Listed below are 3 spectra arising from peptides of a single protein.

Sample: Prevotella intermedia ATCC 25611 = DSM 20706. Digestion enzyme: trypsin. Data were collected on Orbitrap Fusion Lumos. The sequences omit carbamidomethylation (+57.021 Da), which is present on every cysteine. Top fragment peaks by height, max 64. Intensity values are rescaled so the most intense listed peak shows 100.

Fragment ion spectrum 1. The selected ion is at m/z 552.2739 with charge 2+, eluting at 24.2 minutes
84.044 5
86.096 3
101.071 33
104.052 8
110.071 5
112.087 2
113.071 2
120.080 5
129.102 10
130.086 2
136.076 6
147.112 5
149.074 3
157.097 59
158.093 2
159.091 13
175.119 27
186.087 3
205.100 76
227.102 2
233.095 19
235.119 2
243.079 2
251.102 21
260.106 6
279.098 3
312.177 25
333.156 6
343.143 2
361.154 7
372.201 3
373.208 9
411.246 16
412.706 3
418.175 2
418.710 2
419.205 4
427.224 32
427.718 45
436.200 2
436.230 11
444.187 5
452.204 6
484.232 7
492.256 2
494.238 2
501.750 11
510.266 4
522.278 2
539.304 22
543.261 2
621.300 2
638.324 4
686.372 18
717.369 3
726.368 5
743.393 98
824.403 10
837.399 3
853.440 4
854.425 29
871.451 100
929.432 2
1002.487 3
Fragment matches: 84.044: Q-NH3 immonium, 101.071: Q immonium, 104.052: M immonium, 110.071: H immonium, 112.087: R-NH3 immonium, 120.080: F immonium, 158.093: y1-NH3, 175.119: y1, 186.087: internal QG, 205.100: a2, 233.095: b2, 260.106: internal MQ, 312.177: y2, 333.156: a3, 343.143: b3-H2O, 361.154: b3, 372.201: y6^2, 411.246: y3, 418.175: b4, 427.718: y7-NH3^2, 436.230: y7^2, 501.750: y8^2, 522.278: y4-NH3, 539.304: y4, 686.372: y5, 726.368: y6-NH3, 743.393: y6, 854.425: y7-NH3, 871.451: y7, 929.432: b8, 1002.487: y8
Leading candidate: TMQGFQVHR
P(correct): 99%
Other candidates: none close
Likely also present: DYWQHPEK, charge 2, m/z 551.75; its peaks: 147.112: y1, 279.098: b2, 373.208: y3, 510.266: y4, 638.324: y5, 824.403: y6

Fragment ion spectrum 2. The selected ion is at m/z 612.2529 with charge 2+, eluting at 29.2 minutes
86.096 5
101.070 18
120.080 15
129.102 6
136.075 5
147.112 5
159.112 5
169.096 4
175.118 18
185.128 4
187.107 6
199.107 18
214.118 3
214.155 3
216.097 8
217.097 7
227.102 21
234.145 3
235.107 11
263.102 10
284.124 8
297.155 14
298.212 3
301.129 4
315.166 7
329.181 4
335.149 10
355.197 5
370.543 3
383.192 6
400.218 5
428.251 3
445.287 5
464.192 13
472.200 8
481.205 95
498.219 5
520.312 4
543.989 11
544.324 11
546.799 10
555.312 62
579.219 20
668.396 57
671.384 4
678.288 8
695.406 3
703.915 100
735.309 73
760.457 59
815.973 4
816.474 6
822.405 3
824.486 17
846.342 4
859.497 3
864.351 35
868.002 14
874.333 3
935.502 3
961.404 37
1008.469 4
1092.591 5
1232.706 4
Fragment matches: 120.080: F immonium, 175.118: y1, 235.107: a2, 263.102: b2, 284.124: internal PEG, 335.149: y2, 383.192: internal PEGV, 464.192: y3, 472.200: y8-H2O^2, 481.205: y8^2, 498.219: internal PEGVD, 579.219: y4, 678.288: y5, 735.309: y6, 846.342: y7-H2O, 864.351: y7, 961.404: y8
Leading candidate: FDPEGVDECR
P(correct): 99%
Other candidates: none close
Likely also present: VSQLALLPQGRPEAAKR, charge 3, m/z 612.03; its peaks: 187.107: b2, 315.166: b3, 428.251: b4, 445.287: y4, 671.384: y6

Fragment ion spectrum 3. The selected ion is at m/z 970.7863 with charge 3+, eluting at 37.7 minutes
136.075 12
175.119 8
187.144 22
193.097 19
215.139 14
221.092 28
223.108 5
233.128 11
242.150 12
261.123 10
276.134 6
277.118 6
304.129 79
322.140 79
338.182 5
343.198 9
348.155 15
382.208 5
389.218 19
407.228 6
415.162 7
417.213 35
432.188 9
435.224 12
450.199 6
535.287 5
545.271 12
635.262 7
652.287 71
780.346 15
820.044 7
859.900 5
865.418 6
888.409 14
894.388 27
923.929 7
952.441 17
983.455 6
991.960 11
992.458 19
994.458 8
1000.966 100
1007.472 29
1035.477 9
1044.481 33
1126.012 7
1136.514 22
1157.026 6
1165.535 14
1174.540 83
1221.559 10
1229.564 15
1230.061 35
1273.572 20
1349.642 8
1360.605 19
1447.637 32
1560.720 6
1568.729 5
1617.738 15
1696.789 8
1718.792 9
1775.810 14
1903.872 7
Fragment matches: 136.075: Y immonium, 175.119: y1, 187.144: internal TI-CO, 193.097: a2, 215.139: internal TI, 221.092: b2, 233.128: internal PY-CO, 242.150: internal IQ, 261.123: internal PY, 304.129: b3-H2O, 322.140: b3, 338.182: y2, 343.198: internal TIQ, 348.155: internal PYS, 407.228: a4, 417.213: b4-H2O, 435.224: b4, 545.271: b5-H2O, 635.262: y5-NH3, 652.287: y5, 780.346: y6, 859.900: y15^2, 888.409: y16^2, 894.388: y7, 923.929: y17^2, 952.441: b19^2, 991.960: y19-H2O^2, 992.458: y19-NH3^2, 1000.966: y19^2, 1035.477: y20-H2O^2, 1044.481: y20^2, 1126.012: y21^2, 1136.514: y9, 1165.535: y22-H2O^2, 1174.540: y22^2, 1229.564: y23-H2O^2, 1230.061: y23-NH3^2, 1273.572: y10, 1360.605: y11, 1447.637: y12, 1560.720: y13, 1617.738: y14, 1718.792: y15, 1775.810: y16, 1903.872: b19
Leading candidate: GYTIQPYSPGAGTGLSSHELNQPGCYR
P(correct): 99%
Other candidates: none close

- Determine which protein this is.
  Isoleucine--tRNA ligase (ileS, A0AAD1BKA8).

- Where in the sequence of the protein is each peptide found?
  TMQGFQVHR (75-83), GYTIQPYSPGAGTGLSSHELNQPGCYR (182-208), FDPEGVDECR (817-826).

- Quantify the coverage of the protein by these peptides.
  The coverage comes to 46 of 1255 residues, or 4%.